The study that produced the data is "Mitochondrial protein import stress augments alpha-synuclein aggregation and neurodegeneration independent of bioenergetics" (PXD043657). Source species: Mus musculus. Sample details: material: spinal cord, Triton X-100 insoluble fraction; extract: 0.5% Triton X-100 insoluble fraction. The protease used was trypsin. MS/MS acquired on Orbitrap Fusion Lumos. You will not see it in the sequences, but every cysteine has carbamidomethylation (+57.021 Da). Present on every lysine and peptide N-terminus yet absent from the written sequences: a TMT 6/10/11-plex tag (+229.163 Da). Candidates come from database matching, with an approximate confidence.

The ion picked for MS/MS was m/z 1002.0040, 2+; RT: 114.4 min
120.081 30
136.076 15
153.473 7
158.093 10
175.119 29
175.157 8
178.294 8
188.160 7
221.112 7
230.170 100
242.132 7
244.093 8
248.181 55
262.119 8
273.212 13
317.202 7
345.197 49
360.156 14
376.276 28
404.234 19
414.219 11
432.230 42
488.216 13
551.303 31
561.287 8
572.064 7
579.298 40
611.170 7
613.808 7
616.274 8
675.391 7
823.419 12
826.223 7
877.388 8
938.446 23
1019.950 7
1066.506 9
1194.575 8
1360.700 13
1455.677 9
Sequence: DSFPFDQQFNILM(ox)R [99%]
Calculated monoisotopic mass: 2001.9821 Da
Taxon: Mus musculus
Observed mass: 2001.993 Da
Explained peaks:
* 175.119 = y1 +R
* 345.197 = b1 +D
* 432.230 = b2 +S
* 579.298 = b3 +F
* 823.419 = b5 +PF
* 938.446 = b6 +D
* 1066.506 = b7 +Q
* 1455.677 = b10 +QFN
* 158.093 = y1-NH3
* 1360.700 = y11-CH4SO
* 414.219 = b2-H2O
* 561.287 = b3-H2O
* 317.202 = a1
* 404.234 = a2
* 551.303 = a3
* 244.093 = int. DQ
* 262.119 = int. FN
* 360.156 = int. PFD
* 488.216 = int. PFDQ
* 616.274 = int. PFDQQ
* 120.081 = immonium F
* 230.170 = whole tag